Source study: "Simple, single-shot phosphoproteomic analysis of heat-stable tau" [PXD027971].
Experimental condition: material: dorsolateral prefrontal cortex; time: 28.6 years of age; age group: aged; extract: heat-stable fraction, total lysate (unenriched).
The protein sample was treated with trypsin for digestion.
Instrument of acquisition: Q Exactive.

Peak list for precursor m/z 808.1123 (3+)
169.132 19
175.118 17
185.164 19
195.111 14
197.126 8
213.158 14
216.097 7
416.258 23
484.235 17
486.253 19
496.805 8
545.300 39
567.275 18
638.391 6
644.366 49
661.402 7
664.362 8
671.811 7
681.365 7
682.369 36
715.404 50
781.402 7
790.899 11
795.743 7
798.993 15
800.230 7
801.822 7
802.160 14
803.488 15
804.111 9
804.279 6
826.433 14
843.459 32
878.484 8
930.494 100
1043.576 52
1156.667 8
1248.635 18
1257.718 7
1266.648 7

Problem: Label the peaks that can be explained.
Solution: 175.118 [y1], 416.258 [y3], 545.300 [y4], 644.366 [y5], 715.404 [y6], 843.459 [y7], 930.494 [y8], 1043.576 [y9], 1156.667 [y10], 1257.718 [y11], 213.158 [b2], 486.253 [b5], 682.369 [b7], 878.484 [b9], 1266.648 [b13], 826.433 [y7-NH3], 664.362 [b7-H2O], 1248.635 [b13-H2O], 185.164 [a2], 169.132 [internal PV-CO], 197.126 [internal PV], 216.097 [internal SQ], 484.235 [internal PVSAE]

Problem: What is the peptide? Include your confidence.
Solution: VLGSEPVPVSAETLLSQAVEQLR
Confidence in the match: very high

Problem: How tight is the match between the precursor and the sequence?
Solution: Error +1.5 ppm vs. calculated m/z 808.1111.

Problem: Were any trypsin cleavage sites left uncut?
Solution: No site was missed.